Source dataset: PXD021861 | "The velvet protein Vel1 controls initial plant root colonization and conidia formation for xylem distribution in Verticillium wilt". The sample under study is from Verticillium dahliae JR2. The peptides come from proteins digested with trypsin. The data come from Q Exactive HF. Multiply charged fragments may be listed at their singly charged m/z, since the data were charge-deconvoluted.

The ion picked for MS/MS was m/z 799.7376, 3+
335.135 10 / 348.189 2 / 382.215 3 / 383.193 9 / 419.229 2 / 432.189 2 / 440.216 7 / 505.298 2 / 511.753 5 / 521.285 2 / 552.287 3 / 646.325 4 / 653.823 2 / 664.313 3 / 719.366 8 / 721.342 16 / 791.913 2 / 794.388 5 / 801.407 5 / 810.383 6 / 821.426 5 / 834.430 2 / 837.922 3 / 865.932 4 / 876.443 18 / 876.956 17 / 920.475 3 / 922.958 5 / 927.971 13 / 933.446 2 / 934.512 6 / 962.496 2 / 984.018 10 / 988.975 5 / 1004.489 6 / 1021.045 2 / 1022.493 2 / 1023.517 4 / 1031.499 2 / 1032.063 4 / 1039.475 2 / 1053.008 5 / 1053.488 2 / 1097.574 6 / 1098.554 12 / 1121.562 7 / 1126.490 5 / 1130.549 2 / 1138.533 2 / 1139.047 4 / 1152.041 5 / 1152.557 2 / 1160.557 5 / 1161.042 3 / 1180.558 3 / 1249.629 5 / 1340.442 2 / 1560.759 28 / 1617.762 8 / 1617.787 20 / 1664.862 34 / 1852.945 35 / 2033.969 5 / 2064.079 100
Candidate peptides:
1. GYNPLTSPDLLQHEIAQTANSK [probable, 90%]
Mods: none
Chemical formula: C104H165N29O36
Theoretical neutral mass: 2396.1972 Da
Precursor mass error: -2.6 ppm
Explained intensity: 26%
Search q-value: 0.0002
Taxon: Verticillium dahliae
Residues the ladder does not order: G1-N3, P8-Q12, H13-I15, A16-T18, N20-K22
What each peak is:
* 1852.945 = y17
* 1664.862 = y15
* 876.443 = y16^2
* 1098.554 = y10
* 335.135 = b3
* 719.366 = y7
* 646.325 = b6
* 1023.517 = y19-NH3^2
* 432.189 = b4
* 348.189 = y3
* 419.229 = y4